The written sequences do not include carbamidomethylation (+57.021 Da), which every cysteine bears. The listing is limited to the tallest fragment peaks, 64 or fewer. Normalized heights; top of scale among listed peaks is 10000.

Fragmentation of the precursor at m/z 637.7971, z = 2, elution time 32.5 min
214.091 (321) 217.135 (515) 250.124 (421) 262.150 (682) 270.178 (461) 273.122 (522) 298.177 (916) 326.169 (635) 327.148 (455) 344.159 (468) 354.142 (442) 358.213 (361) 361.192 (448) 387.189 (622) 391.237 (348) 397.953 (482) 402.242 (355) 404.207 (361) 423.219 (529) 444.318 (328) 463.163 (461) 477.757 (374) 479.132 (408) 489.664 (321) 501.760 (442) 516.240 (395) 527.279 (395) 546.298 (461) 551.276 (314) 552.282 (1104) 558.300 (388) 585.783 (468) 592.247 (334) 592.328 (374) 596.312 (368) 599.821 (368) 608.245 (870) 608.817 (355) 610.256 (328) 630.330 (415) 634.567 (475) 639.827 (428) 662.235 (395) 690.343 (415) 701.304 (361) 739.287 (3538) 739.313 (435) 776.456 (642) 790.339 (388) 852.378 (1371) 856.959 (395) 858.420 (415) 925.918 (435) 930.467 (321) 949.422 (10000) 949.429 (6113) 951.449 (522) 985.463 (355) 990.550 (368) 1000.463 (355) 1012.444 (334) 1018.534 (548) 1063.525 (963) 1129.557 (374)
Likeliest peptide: DPIPIMACDSR
Probability correct: 99%
Modifications: only the fixed ones; Chemical formula: C52H87N15O18S2; Theoretical neutral mass: 1273.5795 Da; Precursor error: +0.1 ppm; Intensity explained: 38%; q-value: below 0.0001; Protein: Acetyl-CoA hydrolase/transferase family protein (BruAb1_1062, Q57D74); Taxon: Brucella abortus; Precursor neutral mass: 1273.580 Da
Ion assignments: 262.150 (y2+); 298.177 (a3+); 326.169 (b3+); 423.219 (b4+); 608.245 (y5+); 739.287 (y6+); 852.378 (y7+); 949.422 (y8+)

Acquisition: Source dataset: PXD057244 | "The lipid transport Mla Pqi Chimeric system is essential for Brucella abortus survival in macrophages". The sample material stems from Brucella abortus. Sample conditions: material: cell lysate; extract: Strep-tag affinity pull-down of MpcA (MagStrep XT beads). Digestion was done with trypsin. The instrument was timsTOF Pro.